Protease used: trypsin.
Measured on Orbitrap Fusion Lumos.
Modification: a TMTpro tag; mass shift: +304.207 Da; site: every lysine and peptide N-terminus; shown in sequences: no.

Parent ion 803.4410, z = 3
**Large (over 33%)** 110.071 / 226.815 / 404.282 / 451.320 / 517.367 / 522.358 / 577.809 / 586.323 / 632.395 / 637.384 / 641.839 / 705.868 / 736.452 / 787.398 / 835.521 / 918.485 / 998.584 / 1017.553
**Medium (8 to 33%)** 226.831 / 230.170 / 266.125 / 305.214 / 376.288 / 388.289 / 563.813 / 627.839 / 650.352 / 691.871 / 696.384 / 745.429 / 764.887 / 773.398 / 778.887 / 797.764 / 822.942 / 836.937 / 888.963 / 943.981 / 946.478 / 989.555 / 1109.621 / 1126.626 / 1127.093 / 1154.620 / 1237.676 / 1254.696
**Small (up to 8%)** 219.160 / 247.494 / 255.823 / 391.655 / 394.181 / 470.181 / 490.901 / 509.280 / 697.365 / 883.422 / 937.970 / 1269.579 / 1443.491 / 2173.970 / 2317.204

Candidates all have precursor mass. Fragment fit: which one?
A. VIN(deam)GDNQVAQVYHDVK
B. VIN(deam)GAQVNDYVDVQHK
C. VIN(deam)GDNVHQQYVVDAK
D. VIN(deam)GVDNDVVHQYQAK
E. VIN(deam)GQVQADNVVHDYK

C, i.e. VIN(deam)GDNVHQQYVVDAK. Matching the b and y ions to the spectrum gives 7 for A, 6 for B, 22 for C, 10 for D and 6 for E.

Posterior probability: 0.99
Fragment annotation: 110.071 -> imm H, 266.125 -> internal-HQ, 305.214 -> cleaved tag, 376.288 -> a1, 394.181 -> internal-HQQ, 404.282 -> b1, 451.320 -> y1, 517.367 -> b2, 522.358 -> y2, 577.809 -> b8(2+), 632.395 -> b3, 637.384 -> y3, 641.839 -> b9(2+), 696.384 -> y9(2+), 705.868 -> b10(2+), 736.452 -> y4, 778.887 -> b11-17(2+), 787.398 -> b11(2+), 797.764 -> prec-17(3+), 835.521 -> y5, 836.937 -> b12(2+), 888.963 -> y13(2+), 918.485 -> b6, 937.970 -> y14-17(2+), 943.981 -> b14(2+), 946.478 -> y14(2+), 989.555 -> a7, 998.584 -> y6, 1017.553 -> b7, 1109.621 -> y7-17, 1154.620 -> b8, 1237.676 -> y8-17, 1254.696 -> y8